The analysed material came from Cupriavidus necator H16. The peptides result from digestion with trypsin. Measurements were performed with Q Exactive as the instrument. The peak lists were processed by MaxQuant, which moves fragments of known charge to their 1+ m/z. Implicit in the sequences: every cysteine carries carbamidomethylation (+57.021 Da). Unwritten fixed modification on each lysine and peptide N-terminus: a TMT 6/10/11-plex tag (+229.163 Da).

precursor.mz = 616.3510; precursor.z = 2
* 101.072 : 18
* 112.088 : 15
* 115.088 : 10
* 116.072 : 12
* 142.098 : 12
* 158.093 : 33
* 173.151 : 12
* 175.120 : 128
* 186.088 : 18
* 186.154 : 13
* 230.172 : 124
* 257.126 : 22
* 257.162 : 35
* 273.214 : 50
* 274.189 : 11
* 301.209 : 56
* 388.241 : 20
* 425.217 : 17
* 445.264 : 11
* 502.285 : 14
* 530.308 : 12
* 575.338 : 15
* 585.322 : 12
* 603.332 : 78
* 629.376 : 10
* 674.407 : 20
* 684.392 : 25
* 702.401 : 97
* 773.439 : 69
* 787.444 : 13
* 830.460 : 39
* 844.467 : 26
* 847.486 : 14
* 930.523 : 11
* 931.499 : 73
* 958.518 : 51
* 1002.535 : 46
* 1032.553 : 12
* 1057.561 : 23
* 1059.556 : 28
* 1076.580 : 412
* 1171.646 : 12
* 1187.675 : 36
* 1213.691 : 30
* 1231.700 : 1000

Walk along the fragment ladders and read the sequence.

The 2+ precursor ion, m/z 616.3510, has neutral mass 1230.687 Da.

From the C-terminus, the y series, with water plus one proton (19.018) as its origin:
y1 175.120: +156.102 = R
y2 274.189: +99.069 = V
y? 530.308: +256.119 = perhaps Q + Q
y? 629.376: +99.068 = V
y? 787.444: +158.068 = a gap that fits A + S, or G + T (order open)
y? 844.467: +57.023 = G
y? 931.499: +87.032 = S
MH+ - last y ion: 300.20 = A with the terminal +229.16

Series: b; read from: N-terminus; start: a proton (1.007):
b1 301.209: +300.202 = A with the terminal +229.16
b2 388.241: +87.032 = S
b3 445.264: +57.023 = G
b4 502.285: +57.021 = G
b5 603.332: +101.047 = T
b6 702.401: +99.069 = V
b7 773.439: +71.038 = A
b8 830.460: +57.021 = G
b9 958.518: +128.058 = Q
Gap between the last b ion and the whole peptide (MH+, less water): 255.17 = a gap that fits R + V (order open)

For the matched peptide, ASGGTVAGQVR, the calculated mass is 1230.688 Da.

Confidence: very high
Annotation: {"175.12": "y1", "274.19": "y2", "530.31": "y5", "629.38": "y6", "787.44": "y8", "844.47": "y9", "931.50": "y10", "301.21": "b1", "388.24": "b2", "445.26": "b3", "502.29": "b4", "603.33": "b5", "702.40": "b6", "773.44": "b7", "830.46": "b8", "958.52": "b9", "158.09": "y1-NH3", "257.16": "y2-NH3", "585.32": "b5-H2O", "684.39": "b6-H2O", "273.21": "a1", "575.34": "a5", "674.41": "a6", "930.52": "a9", "1231.70": "precursor", "257.13": "internal AGQ", "101.07": "Imm-Q", "112.09": "Imm-R-NH3", "230.17": "cleaved tag"}